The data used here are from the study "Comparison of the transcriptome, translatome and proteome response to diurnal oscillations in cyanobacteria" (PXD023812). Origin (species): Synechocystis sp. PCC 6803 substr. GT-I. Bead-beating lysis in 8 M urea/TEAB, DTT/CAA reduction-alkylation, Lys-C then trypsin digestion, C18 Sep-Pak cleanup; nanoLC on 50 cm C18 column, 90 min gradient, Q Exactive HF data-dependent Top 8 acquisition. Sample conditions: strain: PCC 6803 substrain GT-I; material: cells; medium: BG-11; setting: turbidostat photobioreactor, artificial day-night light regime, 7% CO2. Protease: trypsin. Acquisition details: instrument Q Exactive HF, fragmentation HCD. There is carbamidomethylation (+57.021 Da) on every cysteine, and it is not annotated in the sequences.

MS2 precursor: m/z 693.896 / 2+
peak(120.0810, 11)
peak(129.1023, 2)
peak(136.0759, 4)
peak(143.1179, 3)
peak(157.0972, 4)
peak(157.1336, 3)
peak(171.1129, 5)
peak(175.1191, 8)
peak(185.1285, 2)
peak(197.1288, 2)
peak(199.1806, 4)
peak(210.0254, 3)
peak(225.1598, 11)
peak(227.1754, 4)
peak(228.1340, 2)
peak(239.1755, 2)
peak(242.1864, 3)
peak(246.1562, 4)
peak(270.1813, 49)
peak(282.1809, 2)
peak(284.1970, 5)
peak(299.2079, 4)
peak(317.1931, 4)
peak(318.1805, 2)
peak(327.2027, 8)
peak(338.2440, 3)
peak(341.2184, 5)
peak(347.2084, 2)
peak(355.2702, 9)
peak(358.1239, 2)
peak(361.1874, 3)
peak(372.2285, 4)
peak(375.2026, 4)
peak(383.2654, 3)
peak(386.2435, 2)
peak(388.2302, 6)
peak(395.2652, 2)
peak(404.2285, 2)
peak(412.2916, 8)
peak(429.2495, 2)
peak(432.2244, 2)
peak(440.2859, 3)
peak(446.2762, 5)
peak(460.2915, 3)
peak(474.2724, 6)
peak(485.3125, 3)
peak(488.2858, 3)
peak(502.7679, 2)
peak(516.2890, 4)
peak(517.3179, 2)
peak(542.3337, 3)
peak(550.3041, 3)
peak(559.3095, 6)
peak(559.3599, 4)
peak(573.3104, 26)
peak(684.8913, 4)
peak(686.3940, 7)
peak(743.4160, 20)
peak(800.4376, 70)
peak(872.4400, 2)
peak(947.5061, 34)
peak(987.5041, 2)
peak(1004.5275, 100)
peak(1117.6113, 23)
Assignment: VGILGFGGLGQAAAR - 99%
Molecular formula: C62H103N19O17 | Backbone bonds with an ion: 13 of 14 | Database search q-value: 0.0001 | Taxon: Synechocystis sp.
Peak annotations:
peak(120.0810, 11) immonium F
peak(129.1023, 2) a2
peak(136.0759, 4) ?
peak(143.1179, 3) internal-GI-CO
peak(157.0972, 4) b2
peak(157.1336, 3) ?
peak(171.1129, 5) internal-GI
peak(175.1191, 8) y1
peak(185.1285, 2) ?
peak(197.1288, 2) ?
peak(199.1806, 4) internal-IL-CO
peak(210.0254, 3) ?
peak(225.1598, 11) ?
peak(227.1754, 4) internal-IL
peak(228.1340, 2) internal-GGL
peak(239.1755, 2) ?
peak(242.1864, 3) a3
peak(246.1562, 4) y2
peak(270.1813, 49) b3
peak(282.1809, 2) ?
peak(284.1970, 5) internal-GIL
peak(299.2079, 4) ?
peak(317.1931, 4) y3
peak(318.1805, 2) internal-LGF
peak(327.2027, 8) ?
peak(338.2440, 3) ?
peak(341.2184, 5) internal-GILG
peak(347.2084, 2) ?
peak(355.2702, 9) a4
peak(358.1239, 2) ?
peak(361.1874, 3) ?
peak(372.2285, 4) ?
peak(375.2026, 4) internal-LGFG
peak(383.2654, 3) b4
peak(386.2435, 2) ?
peak(388.2302, 6) y4
peak(395.2652, 2) ?
peak(404.2285, 2) ?
peak(412.2916, 8) a5
peak(429.2495, 2) ?
peak(432.2244, 2) ?
peak(440.2859, 3) b5
peak(446.2762, 5) ?
peak(460.2915, 3) ?
peak(474.2724, 6) ?
peak(485.3125, 3) ?
peak(488.2858, 3) ?
peak(502.7679, 2) y11^2+
peak(516.2890, 4) y5
peak(517.3179, 2) ?
peak(542.3337, 3) ?
peak(550.3041, 3) ?
peak(559.3095, 6) y12^2+
peak(559.3599, 4) ?
peak(573.3104, 26) y6
peak(684.8913, 4) precursor-H2O^2+
peak(686.3940, 7) y7
peak(743.4160, 20) y8
peak(800.4376, 70) y9
peak(872.4400, 2) ?
peak(947.5061, 34) y10
peak(987.5041, 2) y11-NH3
peak(1004.5275, 100) y11
peak(1117.6113, 23) y12